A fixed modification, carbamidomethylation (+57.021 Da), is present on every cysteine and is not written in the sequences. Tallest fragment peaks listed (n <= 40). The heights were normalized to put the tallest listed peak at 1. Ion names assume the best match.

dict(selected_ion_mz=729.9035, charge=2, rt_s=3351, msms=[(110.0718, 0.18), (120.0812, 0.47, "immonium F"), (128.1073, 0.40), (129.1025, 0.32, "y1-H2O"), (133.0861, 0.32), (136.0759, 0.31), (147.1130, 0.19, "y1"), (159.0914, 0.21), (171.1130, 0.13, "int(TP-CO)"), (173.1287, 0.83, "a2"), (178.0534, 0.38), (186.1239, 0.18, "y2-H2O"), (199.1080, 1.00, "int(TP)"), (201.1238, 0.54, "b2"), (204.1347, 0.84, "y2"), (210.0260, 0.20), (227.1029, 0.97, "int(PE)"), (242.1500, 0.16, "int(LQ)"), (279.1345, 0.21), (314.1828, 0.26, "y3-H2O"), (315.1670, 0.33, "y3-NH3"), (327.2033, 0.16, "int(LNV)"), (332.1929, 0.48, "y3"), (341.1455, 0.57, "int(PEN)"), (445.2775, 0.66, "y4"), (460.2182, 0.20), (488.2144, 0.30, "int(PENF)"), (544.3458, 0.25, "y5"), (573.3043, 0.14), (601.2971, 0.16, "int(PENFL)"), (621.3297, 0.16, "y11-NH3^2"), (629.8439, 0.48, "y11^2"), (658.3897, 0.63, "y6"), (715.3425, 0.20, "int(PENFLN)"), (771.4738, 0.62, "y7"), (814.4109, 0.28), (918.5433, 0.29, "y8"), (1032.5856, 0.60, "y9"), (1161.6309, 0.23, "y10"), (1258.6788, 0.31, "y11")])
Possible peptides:
1) VTPENFLNVLQGK	99%
Modified residues: none | Chemical formula: C66H107N17O20 | Mass error: +3.2 ppm | Explained intensity: 81% | Cleavages seen: 11 of 12 | Residues the ladder does not order: V1-T2

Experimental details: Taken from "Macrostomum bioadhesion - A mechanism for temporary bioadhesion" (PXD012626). The sample was sourced from Macrostomum lignano. Sample conditions: strain: DV1; material: tail tissue; extract: deglycosylated. Proteolytic enzyme: trypsin. Instrument and fragmentation method: Q Exactive, HCD.